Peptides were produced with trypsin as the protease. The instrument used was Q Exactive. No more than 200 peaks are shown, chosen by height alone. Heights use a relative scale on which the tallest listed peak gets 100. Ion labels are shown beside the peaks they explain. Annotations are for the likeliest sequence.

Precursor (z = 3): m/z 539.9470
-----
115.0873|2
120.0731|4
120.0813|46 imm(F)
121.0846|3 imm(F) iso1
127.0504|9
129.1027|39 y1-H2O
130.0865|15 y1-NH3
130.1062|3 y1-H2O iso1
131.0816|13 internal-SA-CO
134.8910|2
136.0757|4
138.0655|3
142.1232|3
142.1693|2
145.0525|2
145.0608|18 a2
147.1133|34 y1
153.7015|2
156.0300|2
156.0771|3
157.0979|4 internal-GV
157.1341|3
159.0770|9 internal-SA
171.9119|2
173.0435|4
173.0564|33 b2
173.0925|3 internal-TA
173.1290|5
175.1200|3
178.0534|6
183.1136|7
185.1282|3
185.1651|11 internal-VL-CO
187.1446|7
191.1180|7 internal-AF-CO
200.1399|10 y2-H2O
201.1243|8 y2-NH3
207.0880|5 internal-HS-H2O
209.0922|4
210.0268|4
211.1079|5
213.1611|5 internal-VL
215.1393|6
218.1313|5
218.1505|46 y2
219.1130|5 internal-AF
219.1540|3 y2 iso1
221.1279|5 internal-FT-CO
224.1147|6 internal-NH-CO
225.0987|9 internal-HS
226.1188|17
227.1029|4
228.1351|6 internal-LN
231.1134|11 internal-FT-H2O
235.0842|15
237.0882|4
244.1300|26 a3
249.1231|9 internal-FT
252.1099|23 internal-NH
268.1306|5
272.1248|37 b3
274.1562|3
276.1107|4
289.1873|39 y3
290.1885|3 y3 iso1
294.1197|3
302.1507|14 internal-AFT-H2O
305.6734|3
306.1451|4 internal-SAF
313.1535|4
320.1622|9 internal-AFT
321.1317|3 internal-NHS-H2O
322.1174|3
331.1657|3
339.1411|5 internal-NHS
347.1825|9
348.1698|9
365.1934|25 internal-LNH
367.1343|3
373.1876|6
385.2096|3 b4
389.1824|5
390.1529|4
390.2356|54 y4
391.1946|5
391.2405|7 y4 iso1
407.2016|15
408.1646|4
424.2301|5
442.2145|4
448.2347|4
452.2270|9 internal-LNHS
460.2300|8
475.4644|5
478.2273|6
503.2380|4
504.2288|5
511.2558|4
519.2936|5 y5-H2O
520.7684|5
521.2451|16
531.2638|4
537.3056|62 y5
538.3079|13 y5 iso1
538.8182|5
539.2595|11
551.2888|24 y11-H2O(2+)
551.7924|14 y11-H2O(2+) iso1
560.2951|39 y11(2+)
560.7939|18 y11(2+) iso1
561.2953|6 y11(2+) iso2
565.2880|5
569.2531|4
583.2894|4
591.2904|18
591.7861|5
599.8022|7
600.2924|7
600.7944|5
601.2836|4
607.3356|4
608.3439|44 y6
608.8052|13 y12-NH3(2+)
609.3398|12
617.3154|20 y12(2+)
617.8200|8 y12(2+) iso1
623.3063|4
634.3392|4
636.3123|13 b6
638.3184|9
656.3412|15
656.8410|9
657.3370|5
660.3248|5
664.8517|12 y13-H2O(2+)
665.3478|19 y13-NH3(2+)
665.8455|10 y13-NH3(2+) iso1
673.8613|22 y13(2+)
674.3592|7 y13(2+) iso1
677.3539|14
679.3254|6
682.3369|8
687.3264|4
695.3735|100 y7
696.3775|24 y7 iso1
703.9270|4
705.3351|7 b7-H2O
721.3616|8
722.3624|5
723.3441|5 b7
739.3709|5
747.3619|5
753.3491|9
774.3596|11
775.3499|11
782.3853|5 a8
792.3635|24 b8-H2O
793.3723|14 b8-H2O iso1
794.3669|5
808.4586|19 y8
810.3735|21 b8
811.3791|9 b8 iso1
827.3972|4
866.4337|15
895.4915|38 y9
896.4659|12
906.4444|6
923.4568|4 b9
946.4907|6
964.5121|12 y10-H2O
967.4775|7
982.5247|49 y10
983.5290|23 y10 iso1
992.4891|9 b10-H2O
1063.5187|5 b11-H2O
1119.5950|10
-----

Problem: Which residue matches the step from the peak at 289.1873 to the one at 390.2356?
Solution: Gap of 101.0483 observed, consistent with residue mass 101.0477 for threonine (T).

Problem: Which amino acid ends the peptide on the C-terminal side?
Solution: Lysine, i.e. K.

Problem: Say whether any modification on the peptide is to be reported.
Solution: No.

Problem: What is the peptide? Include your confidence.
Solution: DGVLNHSSLSAFTAAK
How sure: very high, 99%

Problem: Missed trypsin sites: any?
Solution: None present.

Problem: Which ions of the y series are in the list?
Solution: y1, y2, y3, y4, y5, y6, y7, y8, y9, y10, y11, y12 and y13.

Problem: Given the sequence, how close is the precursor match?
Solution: Calc. m/z 539.9459, error +2.1 ppm.

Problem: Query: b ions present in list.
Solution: b2, b3, b4, b6, b7, b8 and b9.